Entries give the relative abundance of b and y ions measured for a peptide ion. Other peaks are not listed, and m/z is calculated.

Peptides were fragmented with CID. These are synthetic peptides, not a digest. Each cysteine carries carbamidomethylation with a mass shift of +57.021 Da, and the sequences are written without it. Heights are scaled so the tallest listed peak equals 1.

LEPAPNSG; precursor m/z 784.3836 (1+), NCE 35
(374.167 0.450) "y4";
(445.204 0.010) "y5";
(542.257 1.000) "y6";
(671.299 0.020) "y7";
(709.352 0.070) "b7"

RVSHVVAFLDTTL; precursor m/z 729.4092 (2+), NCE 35
(233.150 0.050) "y2";
(334.197 0.100) "y3";
(343.209 0.050) "b3";
(375.224 0.117) "b7^2";
(449.224 0.250) "y4";
(480.268 0.067) "b4";
(505.301 0.350) "b9^2";
(558.308 0.050) "y10^2";
(562.308 0.217) "y5";
(562.814 0.800) "b10^2";
(579.336 0.383) "b5";
(601.824 0.083) "y11^2";
(613.338 1.000) "b11^2";
(651.359 0.133) "y12^2";
(663.862 0.567) "b12^2";
(678.405 0.983) "b6";
(709.377 0.283) "y6";
(749.442 0.517) "b7";
(780.414 0.283) "y7";
(879.482 0.183) "y8";
(896.510 0.833) "b8";
(978.551 0.050) "y9";
(1009.594 0.567) "b9";
(1124.621 0.350) "b10";
(1202.642 0.067) "y11";
(1225.669 0.100) "b11"

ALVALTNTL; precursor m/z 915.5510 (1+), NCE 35
(355.234 0.030) "b4";
(448.240 0.030) "y4";
(468.318 0.140) "b5";
(561.324 0.070) "y5";
(569.366 0.220) "b6";
(632.361 0.130) "y6";
(683.409 0.190) "b7";
(731.430 0.090) "y7";
(784.456 1.000) "b8";
(844.514 0.020) "y8"

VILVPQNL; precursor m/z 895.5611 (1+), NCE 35
(425.312 0.020) "b4";
(471.256 1.000) "y4";
(570.325 0.070) "y5";
(650.424 0.020) "b6";
(683.409 0.050) "y6";
(764.466 0.060) "b7"

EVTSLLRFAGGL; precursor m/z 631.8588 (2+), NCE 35
(189.123 0.050) "y2";
(229.118 0.040) "b2";
(246.145 0.280) "y3";
(317.182 0.090) "y4";
(330.166 0.020) "b3";
(400.237 0.010) "b7^2";
(417.198 0.030) "b4";
(423.763 0.010) "y8^2";
(464.250 0.340) "y5";
(467.279 0.050) "y9^2";
(473.771 0.040) "b8^2";
(509.290 0.120) "b9^2";
(517.803 0.250) "y10^2";
(530.282 0.210) "b5";
(537.801 0.170) "b10^2";
(566.311 0.290) "b11^2";
(567.338 0.220) "y11^2";
(620.352 0.480) "y6";
(643.366 0.070) "b6";
(733.436 0.900) "y7";
(799.467 0.350) "b7";
(846.520 0.150) "y8";
(933.552 0.190) "y9";
(946.536 0.160) "b8";
(1017.573 1.000) "b9";
(1034.599 0.300) "y10";
(1074.594 0.190) "b10";
(1131.616 0.070) "b11"